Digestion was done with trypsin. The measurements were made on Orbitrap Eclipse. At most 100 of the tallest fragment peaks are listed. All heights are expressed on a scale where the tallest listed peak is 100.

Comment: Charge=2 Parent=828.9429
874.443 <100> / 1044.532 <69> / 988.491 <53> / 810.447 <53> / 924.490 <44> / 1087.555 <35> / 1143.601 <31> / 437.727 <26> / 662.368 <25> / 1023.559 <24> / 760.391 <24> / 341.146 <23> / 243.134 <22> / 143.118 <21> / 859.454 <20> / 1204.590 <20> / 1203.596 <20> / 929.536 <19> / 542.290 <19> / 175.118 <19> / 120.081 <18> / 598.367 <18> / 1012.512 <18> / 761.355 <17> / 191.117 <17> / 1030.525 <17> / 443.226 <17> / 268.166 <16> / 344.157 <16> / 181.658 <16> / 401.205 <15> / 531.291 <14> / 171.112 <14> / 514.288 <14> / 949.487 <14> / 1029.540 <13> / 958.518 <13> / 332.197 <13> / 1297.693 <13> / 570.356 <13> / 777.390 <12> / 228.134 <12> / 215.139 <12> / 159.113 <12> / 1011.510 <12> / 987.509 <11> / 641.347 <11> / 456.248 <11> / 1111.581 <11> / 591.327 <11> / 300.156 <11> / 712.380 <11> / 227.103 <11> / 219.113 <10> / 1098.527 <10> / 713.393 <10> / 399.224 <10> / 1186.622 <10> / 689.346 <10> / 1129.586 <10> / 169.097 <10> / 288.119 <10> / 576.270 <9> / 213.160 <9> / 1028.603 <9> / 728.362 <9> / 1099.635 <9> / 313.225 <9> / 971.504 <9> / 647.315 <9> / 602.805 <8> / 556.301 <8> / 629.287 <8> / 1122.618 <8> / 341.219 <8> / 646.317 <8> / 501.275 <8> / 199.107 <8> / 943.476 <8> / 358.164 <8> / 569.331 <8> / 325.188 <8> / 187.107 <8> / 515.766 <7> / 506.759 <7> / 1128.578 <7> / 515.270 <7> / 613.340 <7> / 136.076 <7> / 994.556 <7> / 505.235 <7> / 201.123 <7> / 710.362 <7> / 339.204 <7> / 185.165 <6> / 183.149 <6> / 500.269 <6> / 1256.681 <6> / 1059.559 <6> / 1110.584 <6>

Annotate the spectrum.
{"y1": 175.118, "b2": 215.139, "internal-VGA": 228.134, "b3-H2O": 268.166, "internal-TAD": 288.119, "internal-ADL": 300.156, "internal-ADLV": 399.224, "b4": 401.205, "b5": 514.288, "y5": 531.291, "y6-NH3": 629.287, "y6": 646.317, "y7": 761.355, "y8": 874.443, "y9": 987.509, "y10": 1044.532, "y11": 1143.601, "y12": 1256.681}

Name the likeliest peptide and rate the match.
LTADLVGLLDDVGAER (99%)
Probably mixed in: AFLEDLAVVTGGQVVNPDAGM(+15.99)VLR (3+), giving b2 219.113, b3 332.197, b5 576.270, y5 591.327, y6 662.368, b7 760.391, y7 777.390, b8 859.454, y9 988.491, y10 1087.555, y11 1186.622